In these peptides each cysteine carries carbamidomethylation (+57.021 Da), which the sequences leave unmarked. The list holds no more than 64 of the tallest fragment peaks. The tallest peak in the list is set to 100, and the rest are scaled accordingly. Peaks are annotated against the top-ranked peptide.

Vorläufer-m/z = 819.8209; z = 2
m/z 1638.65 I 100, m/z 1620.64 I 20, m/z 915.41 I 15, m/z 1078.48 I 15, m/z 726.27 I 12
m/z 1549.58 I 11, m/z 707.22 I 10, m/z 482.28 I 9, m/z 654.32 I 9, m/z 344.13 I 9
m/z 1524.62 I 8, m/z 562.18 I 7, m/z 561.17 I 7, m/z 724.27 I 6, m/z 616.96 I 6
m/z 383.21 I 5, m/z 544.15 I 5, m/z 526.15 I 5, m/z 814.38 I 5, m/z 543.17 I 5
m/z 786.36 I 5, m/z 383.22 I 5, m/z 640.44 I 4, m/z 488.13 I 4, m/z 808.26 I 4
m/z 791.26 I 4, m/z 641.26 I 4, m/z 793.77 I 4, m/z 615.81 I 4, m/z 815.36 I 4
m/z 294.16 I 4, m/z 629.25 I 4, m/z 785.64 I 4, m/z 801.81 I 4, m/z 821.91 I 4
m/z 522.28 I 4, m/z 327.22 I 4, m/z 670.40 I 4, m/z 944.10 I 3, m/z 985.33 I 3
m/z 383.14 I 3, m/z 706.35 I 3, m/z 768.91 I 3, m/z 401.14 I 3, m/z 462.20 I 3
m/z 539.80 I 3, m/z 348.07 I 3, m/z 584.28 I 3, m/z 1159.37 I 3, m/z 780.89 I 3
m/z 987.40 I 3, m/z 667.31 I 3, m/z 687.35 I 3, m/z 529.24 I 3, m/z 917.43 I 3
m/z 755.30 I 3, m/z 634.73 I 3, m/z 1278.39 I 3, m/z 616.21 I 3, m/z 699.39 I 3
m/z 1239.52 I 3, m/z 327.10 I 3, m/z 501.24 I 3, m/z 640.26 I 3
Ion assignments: 344.13: b4; 383.14: b5-18; 383.21: y4; 401.14: b5; 482.28: y5; 543.17: b6-18; 544.15: b6-17; 561.17: b6; 654.32: y7; 707.22: b7-17; 808.26: b8-17; 915.41: y9; 985.33: b9; 1078.48: y10; 1524.62: y14; 1549.58: b15
Peptide call: GGNDGCYTCGDVGHVA, 99%
Modifications: only the fixed ones | Formula: C64H95N21O26S2 | Monoisotopic mass: 1637.6199 Da | Mass error: +4.5 ppm | Explained intensity: 29% | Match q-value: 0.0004 | Protein match: Cold shock protein 1 (CSP1, O65639) | Protein's organism: Arabidopsis thaliana | Peptide ends: one end was not made by the enzyme

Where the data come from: Biological source: Arabidopsis thaliana. Sample details: material: seedlings; time: 10 days; extract: anti-GFP immunoprecipitation. The protease used was trypsin. How were the spectra acquired? On timsTOF Pro, using CID.